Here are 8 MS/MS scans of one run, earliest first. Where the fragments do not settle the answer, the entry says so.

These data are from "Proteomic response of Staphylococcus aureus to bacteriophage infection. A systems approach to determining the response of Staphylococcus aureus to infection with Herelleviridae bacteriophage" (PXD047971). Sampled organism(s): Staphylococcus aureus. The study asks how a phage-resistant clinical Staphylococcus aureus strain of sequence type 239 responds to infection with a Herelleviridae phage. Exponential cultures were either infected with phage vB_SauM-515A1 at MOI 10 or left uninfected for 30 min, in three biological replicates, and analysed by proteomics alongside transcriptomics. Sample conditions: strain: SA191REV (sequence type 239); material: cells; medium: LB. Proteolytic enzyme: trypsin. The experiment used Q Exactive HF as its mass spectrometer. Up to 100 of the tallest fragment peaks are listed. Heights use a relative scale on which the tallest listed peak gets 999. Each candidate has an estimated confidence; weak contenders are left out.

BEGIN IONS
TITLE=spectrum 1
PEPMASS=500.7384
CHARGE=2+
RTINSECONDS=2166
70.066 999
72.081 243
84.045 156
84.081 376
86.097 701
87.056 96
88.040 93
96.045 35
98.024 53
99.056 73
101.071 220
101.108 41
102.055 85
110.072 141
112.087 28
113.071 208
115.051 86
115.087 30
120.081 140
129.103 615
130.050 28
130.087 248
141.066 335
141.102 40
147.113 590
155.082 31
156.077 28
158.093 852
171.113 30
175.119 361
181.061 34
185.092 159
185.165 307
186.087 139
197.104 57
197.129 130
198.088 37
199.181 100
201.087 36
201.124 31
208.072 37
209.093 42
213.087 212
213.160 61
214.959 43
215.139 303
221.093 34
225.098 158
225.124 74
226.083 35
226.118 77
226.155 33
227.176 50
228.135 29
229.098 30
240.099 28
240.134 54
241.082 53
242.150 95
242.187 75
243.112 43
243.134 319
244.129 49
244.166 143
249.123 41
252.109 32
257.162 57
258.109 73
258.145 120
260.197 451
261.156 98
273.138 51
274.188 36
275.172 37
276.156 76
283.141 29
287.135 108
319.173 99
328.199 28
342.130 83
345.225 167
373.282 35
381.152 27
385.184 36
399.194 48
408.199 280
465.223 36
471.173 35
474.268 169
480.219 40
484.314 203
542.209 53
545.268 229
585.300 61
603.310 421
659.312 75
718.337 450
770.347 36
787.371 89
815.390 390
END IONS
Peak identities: 175.12 = y1; 274.19 = y2; 345.23 = y3; 474.27 = y4; 603.31 = y5; 718.34 = y6; 815.39 = y7; 408.20 = y7++; 186.09 = b2; 283.14 = b3; 257.16 = y2-NH3; 328.20 = y3-NH3; 585.30 = y5-H2O; 399.19 = y7-H2O++; 87.06 = a1; 158.09 = a2; 342.13 = PDE internal; 471.17 = PDEE internal; 542.21 = PDEEA internal; 70.07 = imm P; 72.08 = imm V; 84.05 = imm E-H2O; 88.04 = imm D; 102.06 = imm E; 112.09 = imm R-NH3
What it could be:
1. NAPDEEAVR 0.99

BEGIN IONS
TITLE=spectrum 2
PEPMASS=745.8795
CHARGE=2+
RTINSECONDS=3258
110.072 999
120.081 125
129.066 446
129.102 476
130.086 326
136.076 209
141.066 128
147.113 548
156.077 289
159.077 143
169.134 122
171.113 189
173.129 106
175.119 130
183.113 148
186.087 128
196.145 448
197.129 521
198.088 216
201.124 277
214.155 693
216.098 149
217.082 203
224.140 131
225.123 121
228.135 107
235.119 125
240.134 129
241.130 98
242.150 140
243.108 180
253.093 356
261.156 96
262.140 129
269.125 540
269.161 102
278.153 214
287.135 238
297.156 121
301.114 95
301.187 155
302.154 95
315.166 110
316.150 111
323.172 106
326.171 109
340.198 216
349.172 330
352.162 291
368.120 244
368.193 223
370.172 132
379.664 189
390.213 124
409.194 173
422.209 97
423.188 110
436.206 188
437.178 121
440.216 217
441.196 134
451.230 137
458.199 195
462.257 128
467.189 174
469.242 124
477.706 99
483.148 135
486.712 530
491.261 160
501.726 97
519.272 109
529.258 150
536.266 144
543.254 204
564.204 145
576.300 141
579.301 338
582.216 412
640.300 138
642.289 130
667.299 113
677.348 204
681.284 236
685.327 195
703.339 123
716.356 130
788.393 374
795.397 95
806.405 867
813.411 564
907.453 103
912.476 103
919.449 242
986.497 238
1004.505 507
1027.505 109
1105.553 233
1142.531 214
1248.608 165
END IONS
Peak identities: 147.11 = y1; 262.14 = y2; 349.17 = y3; 462.26 = y4; 576.30 = y5; 677.35 = y6; 919.45 = y8; 1248.61 = y11; 242.15 = b2; 813.41 = b7; 129.10 = y1-H2O; 130.09 = y1-NH3; 224.14 = b2-H2O; 225.12 = b2-NH3; 326.17 = b3-NH3; 440.22 = b4-H2O; 441.20 = b4-NH3; 795.40 = b7-H2O; 214.16 = a2; 297.16 = NIS-H2O internal; 315.17 = NIS internal; 316.15 = ISD internal; 458.20 = NQTN internal
What it could be:
1. QITDINQTNISDK via the M+1 peak 0.99

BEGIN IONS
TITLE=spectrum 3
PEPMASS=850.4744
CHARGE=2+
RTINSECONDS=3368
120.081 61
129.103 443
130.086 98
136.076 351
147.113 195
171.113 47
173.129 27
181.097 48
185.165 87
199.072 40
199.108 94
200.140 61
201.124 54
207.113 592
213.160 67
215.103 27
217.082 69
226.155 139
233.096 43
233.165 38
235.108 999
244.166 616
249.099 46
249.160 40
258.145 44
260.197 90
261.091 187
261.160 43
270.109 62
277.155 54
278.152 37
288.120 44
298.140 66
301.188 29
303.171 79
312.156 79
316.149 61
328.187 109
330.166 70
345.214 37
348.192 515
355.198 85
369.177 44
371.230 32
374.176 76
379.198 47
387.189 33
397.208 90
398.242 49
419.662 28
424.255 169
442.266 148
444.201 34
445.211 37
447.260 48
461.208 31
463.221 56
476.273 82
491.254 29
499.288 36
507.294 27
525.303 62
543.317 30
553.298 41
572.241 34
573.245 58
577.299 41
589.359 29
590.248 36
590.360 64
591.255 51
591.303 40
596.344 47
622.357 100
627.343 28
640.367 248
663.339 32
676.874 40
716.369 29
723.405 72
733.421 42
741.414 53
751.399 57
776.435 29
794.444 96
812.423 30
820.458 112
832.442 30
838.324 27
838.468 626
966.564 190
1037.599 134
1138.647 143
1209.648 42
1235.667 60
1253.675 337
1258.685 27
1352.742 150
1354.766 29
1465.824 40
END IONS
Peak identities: 147.11 = y1; 244.17 = y2; 345.21 = y3; 442.27 = y4; 543.32 = y5; 640.37 = y6; 741.41 = y7; 838.47 = y8; 966.56 = y9; 1037.60 = y10; 1138.65 = y11; 1253.68 = y12; 627.34 = y12++; 1352.74 = y13; 676.87 = y13++; 1465.82 = y14; 733.42 = y14++; 235.11 = b2; 348.19 = b3; 447.26 = b4; 663.34 = b6; 129.10 = y1-H2O; 130.09 = y1-NH3; 226.16 = y2-H2O; 328.19 = y3-NH3; 424.26 = y4-H2O; 525.30 = y5-H2O; 622.36 = y6-H2O; 723.41 = y7-H2O; 820.46 = y8-H2O; 1235.67 = y12-H2O; 716.37 = b7-H2O; 207.11 = a2; 171.11 = PT-CO internal; 181.10 = PT-H2O internal; 185.17 = LV-CO internal; 199.07 = DT-H2O internal; 199.11 = PT internal; 200.14 = AK internal; 213.16 = LV internal; 215.10 = VD internal; 217.08 = DT internal; 249.16 = YL-CO internal; 270.11 = DTA-H2O internal; 277.16 = YL internal; 288.12 = DTA internal; 298.14 = VDT-H2O internal; 301.19 = TAK internal; 316.15 = VDT internal; 387.19 = VDTA internal; 397.21 = PTPT internal; 398.24 = TAKP internal; 491.25 = YLVD internal; 136.08 = imm Y
What it could be:
1. AYLVDTAKPTPTPTPK 0.90

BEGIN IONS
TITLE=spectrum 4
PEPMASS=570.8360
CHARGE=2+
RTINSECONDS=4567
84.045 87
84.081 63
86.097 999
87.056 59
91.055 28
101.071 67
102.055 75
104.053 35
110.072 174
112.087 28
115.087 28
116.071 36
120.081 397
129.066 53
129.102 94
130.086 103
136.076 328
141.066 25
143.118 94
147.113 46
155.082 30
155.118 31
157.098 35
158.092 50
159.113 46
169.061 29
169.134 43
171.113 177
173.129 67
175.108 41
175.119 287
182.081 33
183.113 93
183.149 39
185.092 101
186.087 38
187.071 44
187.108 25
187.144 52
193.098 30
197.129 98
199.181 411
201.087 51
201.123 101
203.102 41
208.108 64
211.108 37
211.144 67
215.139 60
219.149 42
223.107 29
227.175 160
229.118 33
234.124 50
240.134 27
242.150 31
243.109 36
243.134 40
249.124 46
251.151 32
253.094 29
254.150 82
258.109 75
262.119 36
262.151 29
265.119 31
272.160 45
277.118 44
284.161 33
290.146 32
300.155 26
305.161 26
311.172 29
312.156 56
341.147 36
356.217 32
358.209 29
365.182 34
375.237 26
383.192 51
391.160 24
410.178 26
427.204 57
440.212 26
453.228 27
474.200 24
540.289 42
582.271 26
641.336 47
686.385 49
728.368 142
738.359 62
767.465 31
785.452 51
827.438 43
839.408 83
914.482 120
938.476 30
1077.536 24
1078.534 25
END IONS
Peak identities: 175.12 = y1; 262.15 = y2; 375.24 = y3; 686.39 = y6; 785.45 = y7; 227.18 = b2; 356.22 = b3; 158.09 = y1-NH3; 358.21 = y3-NH3; 199.18 = a2; 312.16 = VDP internal; 84.05 = imm E-H2O; 86.10 = imm L/I; 102.06 = imm E; 112.09 = imm R-NH3
What it could be:
1. LIEVDPVLSR 0.75
2. another sequence or form 0.25

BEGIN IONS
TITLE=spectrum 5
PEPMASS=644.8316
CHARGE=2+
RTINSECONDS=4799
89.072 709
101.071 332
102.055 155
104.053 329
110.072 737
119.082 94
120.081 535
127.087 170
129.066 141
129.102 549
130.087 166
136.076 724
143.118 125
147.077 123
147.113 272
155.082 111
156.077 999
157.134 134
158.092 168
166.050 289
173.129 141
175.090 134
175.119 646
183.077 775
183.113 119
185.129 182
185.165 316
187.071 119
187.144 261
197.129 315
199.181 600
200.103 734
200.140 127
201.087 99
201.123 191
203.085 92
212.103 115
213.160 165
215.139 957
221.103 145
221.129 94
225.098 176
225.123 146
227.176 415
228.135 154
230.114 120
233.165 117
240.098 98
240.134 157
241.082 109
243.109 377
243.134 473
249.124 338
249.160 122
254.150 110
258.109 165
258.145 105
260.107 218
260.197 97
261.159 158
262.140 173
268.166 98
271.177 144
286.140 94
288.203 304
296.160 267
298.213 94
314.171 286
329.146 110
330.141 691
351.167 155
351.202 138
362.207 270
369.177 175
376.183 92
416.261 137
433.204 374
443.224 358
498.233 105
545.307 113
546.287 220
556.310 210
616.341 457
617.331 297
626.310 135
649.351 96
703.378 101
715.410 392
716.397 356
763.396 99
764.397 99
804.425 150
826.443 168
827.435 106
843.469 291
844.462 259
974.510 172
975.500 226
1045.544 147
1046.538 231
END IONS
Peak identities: 175.12 = y1; 288.20 = y2; 416.26 = y3; 545.31 = y4; 616.34 = y5; 715.41 = y6; 844.46 = y7; 975.50 = y8; 1046.54 = y9; 243.13 = b2; 314.17 = b3; 158.09 = y1-NH3; 271.18 = y2-NH3; 826.44 = y7-H2O; 827.44 = y7-NH3; 225.12 = b2-H2O; 296.16 = b3-H2O; 102.06 = a1; 215.14 = a2; 329.15 = AEQ internal; 101.07 = imm Q; 104.05 = imm M
What it could be:
1. ELAMQ(deam)VAEQLR 0.80
2. ELAMQVAEQLR via the M+1 peak 0.15
Deamidation and a 13C precursor both add about 1 Da.

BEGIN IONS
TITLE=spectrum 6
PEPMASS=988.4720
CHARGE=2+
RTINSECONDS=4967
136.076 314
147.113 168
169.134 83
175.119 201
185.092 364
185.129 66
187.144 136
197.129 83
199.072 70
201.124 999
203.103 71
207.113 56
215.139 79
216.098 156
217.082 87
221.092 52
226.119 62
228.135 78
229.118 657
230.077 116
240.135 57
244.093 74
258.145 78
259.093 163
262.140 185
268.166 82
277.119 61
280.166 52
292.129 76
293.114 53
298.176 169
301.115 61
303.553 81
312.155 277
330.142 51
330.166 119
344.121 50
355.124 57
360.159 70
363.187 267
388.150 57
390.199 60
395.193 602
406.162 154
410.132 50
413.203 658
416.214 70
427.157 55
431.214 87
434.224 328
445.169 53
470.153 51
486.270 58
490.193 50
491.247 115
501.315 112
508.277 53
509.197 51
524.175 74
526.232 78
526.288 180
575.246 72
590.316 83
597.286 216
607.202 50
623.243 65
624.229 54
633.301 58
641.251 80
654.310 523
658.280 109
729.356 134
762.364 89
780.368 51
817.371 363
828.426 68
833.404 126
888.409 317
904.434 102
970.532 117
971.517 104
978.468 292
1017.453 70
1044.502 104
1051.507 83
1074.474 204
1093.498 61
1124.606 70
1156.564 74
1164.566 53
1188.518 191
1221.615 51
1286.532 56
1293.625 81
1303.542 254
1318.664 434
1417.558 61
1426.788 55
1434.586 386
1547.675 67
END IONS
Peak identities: 147.11 = y1; 390.20 = y3; 491.25 = y4; 590.32 = y5; 762.36 = y7; 833.40 = y8; 904.43 = y9; 1051.51 = y10; 1221.62 = y12; 1318.66 = y13; 230.08 = b2; 344.12 = b3; 445.17 = b4; 658.28 = b6; 258.15 = y2-NH3; 427.16 = b4-H2O; 641.25 = b6-NH3
What it could be:
1. NN(deam)NTNVPGIFAAGDVTDQK 0.50
2. N(deam)NNTNVPGIFAAGDVTDQK 0.35
Positional isomers that this scan does not fully resolve.

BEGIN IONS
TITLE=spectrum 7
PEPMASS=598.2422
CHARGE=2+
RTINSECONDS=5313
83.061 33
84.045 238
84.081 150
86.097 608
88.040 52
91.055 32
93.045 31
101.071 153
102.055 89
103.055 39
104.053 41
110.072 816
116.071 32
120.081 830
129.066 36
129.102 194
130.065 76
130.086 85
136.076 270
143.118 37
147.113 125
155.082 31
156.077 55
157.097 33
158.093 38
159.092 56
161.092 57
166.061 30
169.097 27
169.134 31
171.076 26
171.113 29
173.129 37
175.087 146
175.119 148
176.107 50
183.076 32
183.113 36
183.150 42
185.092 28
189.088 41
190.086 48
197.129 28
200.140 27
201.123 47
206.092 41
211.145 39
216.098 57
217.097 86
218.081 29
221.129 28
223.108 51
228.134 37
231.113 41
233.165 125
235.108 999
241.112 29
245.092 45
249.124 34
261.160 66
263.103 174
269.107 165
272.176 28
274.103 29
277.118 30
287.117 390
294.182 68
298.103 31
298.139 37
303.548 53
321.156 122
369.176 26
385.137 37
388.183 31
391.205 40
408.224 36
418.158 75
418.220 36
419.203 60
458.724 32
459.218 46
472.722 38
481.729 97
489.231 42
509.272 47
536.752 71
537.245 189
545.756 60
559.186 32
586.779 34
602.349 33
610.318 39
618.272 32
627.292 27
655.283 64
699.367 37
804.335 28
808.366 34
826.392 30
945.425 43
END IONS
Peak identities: 287.12 = y2; 418.16 = y3; 618.27 = y5; 804.34 = y7; 263.10 = b2; 269.11 = y2-H2O; 245.09 = b2-H2O; 88.04 = a1; 235.11 = a2; 173.13 = SL-CO internal; 183.11 = SL-H2O internal; 201.12 = SL internal; 249.12 = FE-CO internal; 274.10 = ADS internal; 277.12 = FE internal; 84.05 = imm E-H2O; 86.10 = imm L/I; 102.06 = imm E; 104.05 = imm M; 110.07 = imm H; 120.08 = imm F
What it could be:
1. DFEADSLMHM 0.45
2. another sequence or form 0.55

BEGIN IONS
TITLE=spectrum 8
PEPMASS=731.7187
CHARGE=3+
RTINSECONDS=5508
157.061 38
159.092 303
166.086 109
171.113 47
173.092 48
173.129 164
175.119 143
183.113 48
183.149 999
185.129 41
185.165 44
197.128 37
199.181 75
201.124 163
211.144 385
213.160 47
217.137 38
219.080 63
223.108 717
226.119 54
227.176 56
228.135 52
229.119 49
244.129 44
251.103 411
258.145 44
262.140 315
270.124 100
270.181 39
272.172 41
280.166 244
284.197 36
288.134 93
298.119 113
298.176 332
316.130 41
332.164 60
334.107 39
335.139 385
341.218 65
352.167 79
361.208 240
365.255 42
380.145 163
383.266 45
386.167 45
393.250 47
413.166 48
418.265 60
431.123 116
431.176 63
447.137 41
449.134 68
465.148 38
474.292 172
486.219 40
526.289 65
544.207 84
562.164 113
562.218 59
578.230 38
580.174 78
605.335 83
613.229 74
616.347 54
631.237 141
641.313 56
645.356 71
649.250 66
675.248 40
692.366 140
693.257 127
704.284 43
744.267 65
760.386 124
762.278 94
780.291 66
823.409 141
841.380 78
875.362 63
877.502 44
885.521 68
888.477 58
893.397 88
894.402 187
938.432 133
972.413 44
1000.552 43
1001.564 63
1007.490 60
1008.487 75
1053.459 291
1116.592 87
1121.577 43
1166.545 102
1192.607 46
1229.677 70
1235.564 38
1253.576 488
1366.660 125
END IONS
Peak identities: 175.12 = y1; 645.36 = y5; 760.39 = y6; 888.48 = y7; 1001.56 = y8; 1116.59 = y9; 1229.68 = y10
What it could be:
1. KTETFDQIIDIKDELIDR via the M+1 peak 0.70
2. another sequence or form 0.30